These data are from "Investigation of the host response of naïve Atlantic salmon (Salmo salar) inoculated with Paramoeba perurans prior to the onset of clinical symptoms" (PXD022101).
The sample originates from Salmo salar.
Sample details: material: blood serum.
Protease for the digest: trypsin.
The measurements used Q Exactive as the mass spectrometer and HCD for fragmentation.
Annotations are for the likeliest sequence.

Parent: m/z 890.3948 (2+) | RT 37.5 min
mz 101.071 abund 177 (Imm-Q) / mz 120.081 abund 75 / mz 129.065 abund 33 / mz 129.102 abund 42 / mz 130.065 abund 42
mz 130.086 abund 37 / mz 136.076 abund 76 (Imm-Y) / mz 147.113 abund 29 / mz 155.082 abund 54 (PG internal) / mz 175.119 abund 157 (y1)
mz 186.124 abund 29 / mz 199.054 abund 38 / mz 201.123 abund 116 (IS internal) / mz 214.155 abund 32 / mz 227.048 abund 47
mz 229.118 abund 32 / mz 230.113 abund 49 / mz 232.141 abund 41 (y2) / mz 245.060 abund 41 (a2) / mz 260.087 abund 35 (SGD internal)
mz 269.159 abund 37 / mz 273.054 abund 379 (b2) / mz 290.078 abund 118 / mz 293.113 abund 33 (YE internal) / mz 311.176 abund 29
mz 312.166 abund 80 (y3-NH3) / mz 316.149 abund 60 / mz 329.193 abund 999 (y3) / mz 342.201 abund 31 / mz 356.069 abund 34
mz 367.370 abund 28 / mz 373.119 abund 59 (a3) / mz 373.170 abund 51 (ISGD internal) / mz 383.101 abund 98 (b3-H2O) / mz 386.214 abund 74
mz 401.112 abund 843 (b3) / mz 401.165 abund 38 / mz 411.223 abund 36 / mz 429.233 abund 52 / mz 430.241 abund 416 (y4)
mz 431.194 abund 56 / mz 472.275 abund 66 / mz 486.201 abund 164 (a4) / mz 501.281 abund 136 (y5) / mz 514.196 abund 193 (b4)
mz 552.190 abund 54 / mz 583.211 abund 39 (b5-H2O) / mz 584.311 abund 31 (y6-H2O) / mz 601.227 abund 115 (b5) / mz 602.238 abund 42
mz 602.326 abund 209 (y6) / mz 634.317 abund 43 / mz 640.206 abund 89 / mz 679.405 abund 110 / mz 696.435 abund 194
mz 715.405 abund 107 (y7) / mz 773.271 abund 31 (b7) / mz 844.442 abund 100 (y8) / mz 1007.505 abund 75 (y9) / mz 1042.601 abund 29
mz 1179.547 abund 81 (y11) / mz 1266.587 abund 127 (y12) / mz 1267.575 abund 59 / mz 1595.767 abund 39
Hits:
- C[+39.9949]EQISGDYELTATPGR | 75%